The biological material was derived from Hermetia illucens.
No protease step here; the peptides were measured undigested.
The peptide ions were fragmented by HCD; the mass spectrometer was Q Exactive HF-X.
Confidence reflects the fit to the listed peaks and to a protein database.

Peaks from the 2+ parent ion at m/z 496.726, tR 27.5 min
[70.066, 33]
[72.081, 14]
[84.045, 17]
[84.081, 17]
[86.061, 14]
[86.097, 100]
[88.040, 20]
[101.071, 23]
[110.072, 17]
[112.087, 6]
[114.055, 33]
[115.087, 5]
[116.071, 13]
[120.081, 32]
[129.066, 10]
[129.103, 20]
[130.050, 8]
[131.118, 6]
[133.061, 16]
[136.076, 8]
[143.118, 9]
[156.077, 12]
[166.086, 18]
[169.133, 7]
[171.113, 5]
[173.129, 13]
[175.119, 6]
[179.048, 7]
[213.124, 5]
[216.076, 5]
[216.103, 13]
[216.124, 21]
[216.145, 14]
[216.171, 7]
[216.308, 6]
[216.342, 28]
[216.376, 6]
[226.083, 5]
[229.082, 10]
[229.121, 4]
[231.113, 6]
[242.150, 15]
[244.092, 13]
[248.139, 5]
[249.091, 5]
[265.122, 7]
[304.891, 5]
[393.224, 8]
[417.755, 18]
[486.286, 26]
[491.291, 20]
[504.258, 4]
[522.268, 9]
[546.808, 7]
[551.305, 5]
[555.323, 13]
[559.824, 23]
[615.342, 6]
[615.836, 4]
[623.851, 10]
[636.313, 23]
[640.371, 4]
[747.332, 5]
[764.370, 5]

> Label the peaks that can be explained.
y_1 166.086
y_3 393.224
y_4 522.268
y_5 636.313
y_6 764.370
b_1 114.055
b_2 229.082
y_4-18 504.258
a_1 86.061
imm(E-18) 84.045
imm(D) 88.040
imm(Q) 101.071
imm(R-17) 112.087
imm(F) 120.081

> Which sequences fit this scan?
[Acetyl]-ADQNERAF (high, 99%)

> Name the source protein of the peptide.
Small ribosomal subunit protein uS17 (HERILL_LOCUS11245, A0A7R8UX08), residues 2 to 9.

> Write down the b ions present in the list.
b1 and b2.

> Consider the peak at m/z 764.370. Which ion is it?
Ion y_6 is the peak at m/z 764.370: the last 6 residues (QNERAF), charge 1+.